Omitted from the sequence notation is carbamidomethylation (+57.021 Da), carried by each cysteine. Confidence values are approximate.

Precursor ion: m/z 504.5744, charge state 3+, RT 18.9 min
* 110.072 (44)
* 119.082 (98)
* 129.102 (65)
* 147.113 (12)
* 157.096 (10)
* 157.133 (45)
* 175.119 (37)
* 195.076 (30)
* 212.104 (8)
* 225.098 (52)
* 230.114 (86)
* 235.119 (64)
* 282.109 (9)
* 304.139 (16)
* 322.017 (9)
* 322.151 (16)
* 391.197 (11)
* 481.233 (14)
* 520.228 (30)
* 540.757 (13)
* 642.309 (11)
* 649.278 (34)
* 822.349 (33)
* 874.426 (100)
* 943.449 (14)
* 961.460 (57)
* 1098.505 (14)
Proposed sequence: TQSPHSPKEESER 0.99
Modifications: none
Elemental formula: C61H98N20O25
Calculated monoisotopic mass: 1510.7012 Da
Precursor error: +0.1 ppm
Explained intensity: 62%
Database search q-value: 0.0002
Measured neutral mass: 1510.701 Da
Order not shown by the fragments: T1-Q2, S3-P4, P7-K8, S11-E12
Annotation:
* 110.072 (44) (immonium H)
* 119.082 (98) (n/a)
* 129.102 (65) (n/a)
* 147.113 (12) (n/a)
* 157.096 (10) (n/a)
* 157.133 (45) (n/a)
* 175.119 (37) (y1)
* 195.076 (30) (n/a)
* 212.104 (8) (b2-H2O)
* 225.098 (52) (internal HS)
* 230.114 (86) (b2)
* 235.119 (64) (internal PH)
* 282.109 (9) (n/a)
* 304.139 (16) (internal SPH-H2O)
* 322.017 (9) (n/a)
* 322.151 (16) (internal SPH)
* 391.197 (11) (y3)
* 481.233 (14) (y8^2)
* 520.228 (30) (n/a)
* 540.757 (13) (y9-H2O^2)
* 642.309 (11) (n/a)
* 649.278 (34) (y5)
* 822.349 (33) (n/a)
* 874.426 (100) (y7)
* 943.449 (14) (y8-H2O)
* 961.460 (57) (y8)
* 1098.505 (14) (y9)

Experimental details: The biological material was derived from Mus musculus. Experimental condition: material: whole brain lysate immunoprecipitate; treatment: anti-Gαo IP, GTPγS; dose: 100 µM nucleotide; extract: gel plug in-gel tryptic digest. The digestion used trypsin. Spectra from Q Exactive Plus.